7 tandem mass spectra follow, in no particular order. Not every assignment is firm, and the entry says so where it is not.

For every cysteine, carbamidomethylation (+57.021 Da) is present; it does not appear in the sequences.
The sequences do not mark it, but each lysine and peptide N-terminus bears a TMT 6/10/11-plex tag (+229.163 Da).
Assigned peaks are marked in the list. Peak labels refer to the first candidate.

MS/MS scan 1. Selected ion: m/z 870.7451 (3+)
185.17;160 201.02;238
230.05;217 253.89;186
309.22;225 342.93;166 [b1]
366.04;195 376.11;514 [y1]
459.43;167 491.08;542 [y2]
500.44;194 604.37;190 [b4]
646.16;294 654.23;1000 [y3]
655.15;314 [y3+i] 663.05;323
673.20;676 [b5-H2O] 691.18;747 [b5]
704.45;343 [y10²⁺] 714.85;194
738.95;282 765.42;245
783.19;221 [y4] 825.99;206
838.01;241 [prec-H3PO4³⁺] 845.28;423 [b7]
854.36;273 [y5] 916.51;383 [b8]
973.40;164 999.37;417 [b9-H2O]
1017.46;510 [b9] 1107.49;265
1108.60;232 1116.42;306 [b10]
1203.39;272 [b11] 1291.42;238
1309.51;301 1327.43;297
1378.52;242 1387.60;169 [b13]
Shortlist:
#1 LSSSSPGATVSPSSS(ph)DAEYDK - 35%
#2 LSSSSPGATVSPSS(ph)SDAEYDK - 30%
#3 LSSSSPGATVS(ph)PSSSDAEYDK - 20%
#4 LSSSSPGATVSPS(ph)SSDAEYDK - 15%
The fragments leave the site open.
Protein's organism: Homo sapiens

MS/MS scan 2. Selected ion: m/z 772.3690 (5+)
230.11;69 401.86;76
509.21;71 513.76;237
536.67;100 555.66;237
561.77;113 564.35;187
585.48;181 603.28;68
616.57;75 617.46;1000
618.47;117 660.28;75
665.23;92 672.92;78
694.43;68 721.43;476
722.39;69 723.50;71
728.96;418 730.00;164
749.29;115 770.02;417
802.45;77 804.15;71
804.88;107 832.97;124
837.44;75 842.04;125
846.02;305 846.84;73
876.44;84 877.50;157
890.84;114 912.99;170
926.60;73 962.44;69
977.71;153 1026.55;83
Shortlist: unassigned

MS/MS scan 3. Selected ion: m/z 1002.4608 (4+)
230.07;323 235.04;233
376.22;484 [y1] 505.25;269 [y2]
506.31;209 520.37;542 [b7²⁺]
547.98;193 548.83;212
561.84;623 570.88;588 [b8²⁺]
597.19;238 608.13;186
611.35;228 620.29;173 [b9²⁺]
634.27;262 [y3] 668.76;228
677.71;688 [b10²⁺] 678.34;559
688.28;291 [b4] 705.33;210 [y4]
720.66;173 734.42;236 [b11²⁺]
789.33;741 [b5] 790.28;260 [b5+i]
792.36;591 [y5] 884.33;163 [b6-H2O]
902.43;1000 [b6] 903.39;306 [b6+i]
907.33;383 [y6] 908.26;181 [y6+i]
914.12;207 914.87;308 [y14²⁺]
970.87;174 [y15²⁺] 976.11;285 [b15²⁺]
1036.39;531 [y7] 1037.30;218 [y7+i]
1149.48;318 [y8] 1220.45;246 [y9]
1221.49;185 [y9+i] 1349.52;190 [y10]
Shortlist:
#1 SLEETLHTVDLSS(ph)DDDLPHDEEALEDSAEEK - 55%
#2 SLEETLHTVDLS(ph)SDDDLPHDEEALEDSAEEK - 40%
The fragments leave the site open.
Protein's organism: Homo sapiens

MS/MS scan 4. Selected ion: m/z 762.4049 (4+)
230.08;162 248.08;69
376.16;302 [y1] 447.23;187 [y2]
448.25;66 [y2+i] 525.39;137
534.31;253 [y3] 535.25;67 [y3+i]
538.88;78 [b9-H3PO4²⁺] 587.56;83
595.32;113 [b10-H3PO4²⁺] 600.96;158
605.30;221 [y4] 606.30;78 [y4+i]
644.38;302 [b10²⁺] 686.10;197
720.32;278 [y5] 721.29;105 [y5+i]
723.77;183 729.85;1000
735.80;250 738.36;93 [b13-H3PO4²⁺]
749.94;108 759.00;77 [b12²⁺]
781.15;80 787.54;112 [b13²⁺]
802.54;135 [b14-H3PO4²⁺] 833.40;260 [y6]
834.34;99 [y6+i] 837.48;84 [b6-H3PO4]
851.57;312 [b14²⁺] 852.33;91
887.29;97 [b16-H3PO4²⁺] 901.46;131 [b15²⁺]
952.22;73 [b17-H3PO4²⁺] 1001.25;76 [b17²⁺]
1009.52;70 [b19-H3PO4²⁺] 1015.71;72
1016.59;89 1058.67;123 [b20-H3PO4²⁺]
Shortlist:
#1 S(ph)PRPTSAPAITQGQVAEGGVLDASAK - 50%
#2 SPRPTS(ph)APAITQGQVAEGGVLDASAK - 35%
#3 SPRPT(ph)SAPAITQGQVAEGGVLDASAK - 10%
The fragments leave the site open.
Protein's organism: Homo sapiens

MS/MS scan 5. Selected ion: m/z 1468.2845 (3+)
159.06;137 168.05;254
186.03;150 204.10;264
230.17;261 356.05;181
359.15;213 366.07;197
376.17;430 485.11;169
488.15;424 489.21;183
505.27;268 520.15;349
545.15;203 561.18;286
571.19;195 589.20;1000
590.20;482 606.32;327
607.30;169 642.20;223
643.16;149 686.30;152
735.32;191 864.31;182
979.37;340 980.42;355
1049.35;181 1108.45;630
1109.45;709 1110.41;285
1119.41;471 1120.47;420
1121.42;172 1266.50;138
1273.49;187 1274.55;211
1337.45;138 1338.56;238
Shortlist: no confident match

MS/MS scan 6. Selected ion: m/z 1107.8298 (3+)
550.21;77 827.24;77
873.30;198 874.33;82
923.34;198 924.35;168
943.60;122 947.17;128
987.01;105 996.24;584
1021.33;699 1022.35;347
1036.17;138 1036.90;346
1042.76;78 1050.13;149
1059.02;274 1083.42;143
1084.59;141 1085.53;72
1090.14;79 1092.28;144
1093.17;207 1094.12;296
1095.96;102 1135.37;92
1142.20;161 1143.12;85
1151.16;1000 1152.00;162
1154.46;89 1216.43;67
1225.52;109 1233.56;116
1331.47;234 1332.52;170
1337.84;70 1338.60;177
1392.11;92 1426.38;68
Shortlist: unknown

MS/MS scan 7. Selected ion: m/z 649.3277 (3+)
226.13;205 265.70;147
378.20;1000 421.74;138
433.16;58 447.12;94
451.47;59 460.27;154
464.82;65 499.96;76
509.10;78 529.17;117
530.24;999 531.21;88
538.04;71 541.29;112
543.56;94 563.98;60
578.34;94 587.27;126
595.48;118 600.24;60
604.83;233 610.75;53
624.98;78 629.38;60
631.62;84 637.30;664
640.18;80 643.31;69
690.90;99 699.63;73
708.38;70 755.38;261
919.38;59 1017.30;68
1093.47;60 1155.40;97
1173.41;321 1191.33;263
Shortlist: unidentified

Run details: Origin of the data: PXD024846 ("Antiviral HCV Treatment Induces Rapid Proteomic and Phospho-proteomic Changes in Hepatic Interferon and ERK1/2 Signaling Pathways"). organism=Homo sapiens. Source instrument: Orbitrap Fusion. Expect fragment mass errors of up to 0.5 m/z.